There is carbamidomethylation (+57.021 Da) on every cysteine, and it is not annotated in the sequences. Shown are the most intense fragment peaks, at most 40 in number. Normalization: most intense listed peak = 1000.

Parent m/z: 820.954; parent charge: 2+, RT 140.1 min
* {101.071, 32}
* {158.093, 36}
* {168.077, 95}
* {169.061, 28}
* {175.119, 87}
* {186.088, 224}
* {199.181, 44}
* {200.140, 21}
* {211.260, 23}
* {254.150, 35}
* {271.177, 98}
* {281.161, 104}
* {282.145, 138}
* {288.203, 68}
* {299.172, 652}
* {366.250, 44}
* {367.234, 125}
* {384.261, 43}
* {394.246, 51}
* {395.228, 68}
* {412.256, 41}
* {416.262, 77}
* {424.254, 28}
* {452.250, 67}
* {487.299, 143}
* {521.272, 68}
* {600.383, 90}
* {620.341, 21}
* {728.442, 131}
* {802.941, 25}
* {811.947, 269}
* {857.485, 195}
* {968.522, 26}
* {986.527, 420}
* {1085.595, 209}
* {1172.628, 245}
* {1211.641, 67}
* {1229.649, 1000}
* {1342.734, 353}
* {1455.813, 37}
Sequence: QGLIGSVEEQLAQLR
Confidence: 0.99
Next best: n/a
Molecular formula: C70H121N21O24; Calculated monoisotopic mass: 1639.8893 Da; Intensity explained: 92%; Bond coverage: 13 of 14; Neutral mass: 1639.893 Da; Order not fixed by the main ion series: Q1-G2
Peak assignments:
175.119  y1
288.203  y2
416.262  y3
487.299  y4
600.383  y5
728.442  y6
857.485  y7
986.527  y8
1085.595  y9
1172.628  y10
1229.649  y11
1342.734  y12
1455.813  y13
186.088  b2
299.172  b3
412.256  b4
968.522  y8-H2O
1211.641  y11-H2O
168.077  b2-H2O
169.061  b2-NH3
281.161  b3-H2O
282.145  b3-NH3
394.246  b4-H2O
395.228  b4-NH3
452.250  b5-NH3
101.071  a1
158.093  a2
271.177  a3
384.261  a4
811.947  precursor-H2O++

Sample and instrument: The origin of the sample is Homo sapiens. Recorded for this sample: material: stimulated saliva; extract: LysC and trypsin digest; method: nano-LC C18 reversed phase, Q Exactive HF, top12 DDA HCD. These are HCD spectra.